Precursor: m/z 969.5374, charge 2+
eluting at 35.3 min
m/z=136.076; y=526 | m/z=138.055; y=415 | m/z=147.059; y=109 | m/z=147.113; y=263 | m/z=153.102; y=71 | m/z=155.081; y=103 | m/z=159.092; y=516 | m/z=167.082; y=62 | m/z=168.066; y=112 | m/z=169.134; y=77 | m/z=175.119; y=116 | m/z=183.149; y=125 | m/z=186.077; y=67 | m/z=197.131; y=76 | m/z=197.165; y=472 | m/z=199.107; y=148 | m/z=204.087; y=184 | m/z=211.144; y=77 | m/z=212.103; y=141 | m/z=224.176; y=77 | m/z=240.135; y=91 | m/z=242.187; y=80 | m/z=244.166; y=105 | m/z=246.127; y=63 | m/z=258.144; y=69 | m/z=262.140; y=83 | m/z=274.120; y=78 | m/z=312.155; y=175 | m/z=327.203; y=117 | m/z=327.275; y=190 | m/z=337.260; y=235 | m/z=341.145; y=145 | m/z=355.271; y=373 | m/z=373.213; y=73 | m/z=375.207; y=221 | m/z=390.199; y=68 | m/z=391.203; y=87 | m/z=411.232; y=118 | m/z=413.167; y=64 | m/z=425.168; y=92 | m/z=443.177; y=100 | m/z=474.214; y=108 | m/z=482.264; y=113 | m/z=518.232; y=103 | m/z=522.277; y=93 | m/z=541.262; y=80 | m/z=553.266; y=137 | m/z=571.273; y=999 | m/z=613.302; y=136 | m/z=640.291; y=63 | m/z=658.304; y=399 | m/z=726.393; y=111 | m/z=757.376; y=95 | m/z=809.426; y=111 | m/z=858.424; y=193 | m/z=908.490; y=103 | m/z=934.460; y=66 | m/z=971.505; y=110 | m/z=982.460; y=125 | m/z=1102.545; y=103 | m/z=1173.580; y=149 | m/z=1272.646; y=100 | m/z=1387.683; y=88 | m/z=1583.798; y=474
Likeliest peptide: KIIPVDVAMLTVSPPDDK (99%)
PTMs: none; Formula: C87H148N20O27S; Calculated monoisotopic mass: 1937.0544 Da; Precursor error: +3.0 ppm; Explained intensity: 47%; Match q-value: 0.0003; Protein: Uncharacterized protein (M513_01126, A0A085MKZ7); Location: 143-160; Organism: Trichuris suis; Observed mass: 1937.060 Da
Peak annotations:
147.11 y1
183.15 internal IP-CO
211.14 internal IP
224.18 b2-H2O
242.19 b2
262.14 y2
312.16 internal PVD
327.28 a3
337.26 b3-H2O
355.27 b3
425.17 internal PPDD
482.26 internal PVDVA
553.27 y5-H2O
571.27 y5
613.30 internal PVDVAM
640.29 y6-H2O
658.30 y6
757.38 y7
858.42 y8
971.51 y9
1102.55 y10
1173.58 y11
1272.65 y12
1387.68 y13
1583.80 y15

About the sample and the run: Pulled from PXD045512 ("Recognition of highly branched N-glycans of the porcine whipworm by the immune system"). Sample species: Trichuris suis. SDS-PAGE band excised, reduced, alkylated, in-gel trypsin digestion; nano-LC on Acclaim PepMap C18 (25 cm) with acetonitrile/formic acid gradient; Q Exactive HF Orbitrap, positive mode, top-10 HCD data-dependent acquisition. The peptides result from digestion with trypsin.